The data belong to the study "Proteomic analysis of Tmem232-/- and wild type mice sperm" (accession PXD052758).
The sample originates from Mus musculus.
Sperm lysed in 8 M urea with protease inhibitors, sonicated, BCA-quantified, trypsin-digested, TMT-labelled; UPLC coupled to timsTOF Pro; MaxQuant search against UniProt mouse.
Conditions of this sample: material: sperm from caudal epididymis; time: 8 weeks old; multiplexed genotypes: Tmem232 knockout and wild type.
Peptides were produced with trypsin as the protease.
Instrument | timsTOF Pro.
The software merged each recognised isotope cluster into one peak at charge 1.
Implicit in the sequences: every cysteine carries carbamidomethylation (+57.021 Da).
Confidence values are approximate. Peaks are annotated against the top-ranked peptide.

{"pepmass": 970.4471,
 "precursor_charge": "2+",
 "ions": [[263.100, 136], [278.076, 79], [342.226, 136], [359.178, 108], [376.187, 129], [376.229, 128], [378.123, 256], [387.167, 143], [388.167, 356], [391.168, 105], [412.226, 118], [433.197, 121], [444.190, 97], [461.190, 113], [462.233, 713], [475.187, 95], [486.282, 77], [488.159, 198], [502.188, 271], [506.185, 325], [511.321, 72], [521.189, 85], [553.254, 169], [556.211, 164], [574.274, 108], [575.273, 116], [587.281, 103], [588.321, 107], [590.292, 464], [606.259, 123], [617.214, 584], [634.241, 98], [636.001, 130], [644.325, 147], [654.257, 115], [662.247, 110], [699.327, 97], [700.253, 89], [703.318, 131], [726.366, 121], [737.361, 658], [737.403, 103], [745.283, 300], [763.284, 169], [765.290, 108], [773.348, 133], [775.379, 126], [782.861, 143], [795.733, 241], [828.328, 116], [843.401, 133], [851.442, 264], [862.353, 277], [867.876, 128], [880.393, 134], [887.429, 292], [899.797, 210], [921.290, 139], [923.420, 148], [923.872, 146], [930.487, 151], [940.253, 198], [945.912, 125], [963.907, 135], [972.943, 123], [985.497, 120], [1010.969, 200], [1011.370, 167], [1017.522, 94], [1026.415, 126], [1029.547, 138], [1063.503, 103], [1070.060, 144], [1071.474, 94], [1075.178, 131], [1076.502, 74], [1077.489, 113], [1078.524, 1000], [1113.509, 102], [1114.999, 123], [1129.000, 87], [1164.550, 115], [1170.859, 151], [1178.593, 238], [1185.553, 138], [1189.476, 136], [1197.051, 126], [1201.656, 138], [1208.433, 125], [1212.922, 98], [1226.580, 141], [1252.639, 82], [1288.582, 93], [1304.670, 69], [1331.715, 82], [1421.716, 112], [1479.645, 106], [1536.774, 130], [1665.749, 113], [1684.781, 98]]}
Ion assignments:
| m/z | ion |
|---|---|
| 462.233 | y3 |
| 590.292 | y4 |
| 737.361 | y5 |
| 1078.524 | y8 |
| 763.284 | b6 |
| 862.353 | b7 |
| 644.325 | y10-H2O++ |
| 1665.749 | y13-NH3 |
| 387.167 | b3-H2O |
| 502.188 | b4-H2O |
| 617.214 | b5-H2O |
| 745.283 | b6-H2O |
| 506.185 | internal QFDD |
Candidate: EQFDDQVNNLFQWEK - 0.90
Molecular formula: C87H122N22O29 | Calculated monoisotopic mass: 1938.8748 Da | Mass error: +2.5 ppm | Cleavages seen: 5 of 14 | Taxon: Mus musculus | Precursor neutral mass: 1938.880 Da